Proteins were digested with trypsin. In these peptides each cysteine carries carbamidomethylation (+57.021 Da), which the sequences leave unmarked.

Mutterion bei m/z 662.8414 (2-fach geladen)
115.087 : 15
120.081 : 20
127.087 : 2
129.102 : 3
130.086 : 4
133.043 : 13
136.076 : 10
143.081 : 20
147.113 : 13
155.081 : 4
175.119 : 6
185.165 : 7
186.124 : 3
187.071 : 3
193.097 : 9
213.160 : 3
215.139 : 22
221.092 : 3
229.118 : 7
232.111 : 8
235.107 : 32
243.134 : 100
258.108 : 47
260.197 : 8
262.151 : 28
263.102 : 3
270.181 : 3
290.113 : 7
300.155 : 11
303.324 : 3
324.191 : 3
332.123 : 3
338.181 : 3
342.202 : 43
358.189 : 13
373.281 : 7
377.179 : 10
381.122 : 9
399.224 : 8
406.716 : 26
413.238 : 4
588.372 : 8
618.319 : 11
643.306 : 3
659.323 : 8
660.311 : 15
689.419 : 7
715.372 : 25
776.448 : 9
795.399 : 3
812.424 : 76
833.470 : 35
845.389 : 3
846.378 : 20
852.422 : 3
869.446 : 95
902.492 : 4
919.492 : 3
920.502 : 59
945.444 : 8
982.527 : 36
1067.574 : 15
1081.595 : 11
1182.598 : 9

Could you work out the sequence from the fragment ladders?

Precursor m/z = 662.8414, charge = 2+, neutral mass = 1323.668 Da.

y-ion ladder, read starting at the C-terminus, from H2O plus a proton (19.018):
y1 147.113: +128.095 = K
y2 260.197: +113.084 = L/I
y3 373.281: +113.084 = L/I
y5 588.372: +215.091 = a mass that would fit N + T, or Q + S
y6 689.419: +101.047 = T
y7 776.448: +87.029 = S
y8 833.470: +57.022 = G
y9 920.502: +87.032 = S
y10 1067.574: +147.072 = F
y11 1182.598: +115.024 = D
The whole peptide (MH+) lies 142.08 above the last y ion, matching perhaps A + A

The b ions, taken from the N-terminus, build up from a proton (1.007):
b2 143.081: +142.074 = perhaps A + A
b3 258.108: +115.027 = D

That gives [gap 142.074]DFSGST[gap 215.091]LLK; these steps do not settle the rest. I and L are not distinguished.

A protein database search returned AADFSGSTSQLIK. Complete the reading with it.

142.074: AA, 142.074 by calculation
215.091: SQ, 215.091 by calculation
The whole peptide comes to 1323.667 Da, against 1323.668 measured.

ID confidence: confident
Identified fragments:
115.087 → a2
120.081 → imm(F)
129.102 → y1-H2O
130.086 → y1-NH3
143.081 → b2
147.113 → y1
258.108 → b3
260.197 → y2
373.281 → y3
588.372 → y5
618.319 → y12-H2O^2+
689.419 → y6
776.448 → y7
833.470 → y8
902.492 → y9-H2O
920.502 → y9
1067.574 → y10
1182.598 → y11
Looks chimeric with: IEVLGPPPTSGTR (2+), giving y1 175.119, b2 243.134, b3 342.202, y7 715.372, y8 812.424, y9 869.446, y10 982.527, y11 1081.595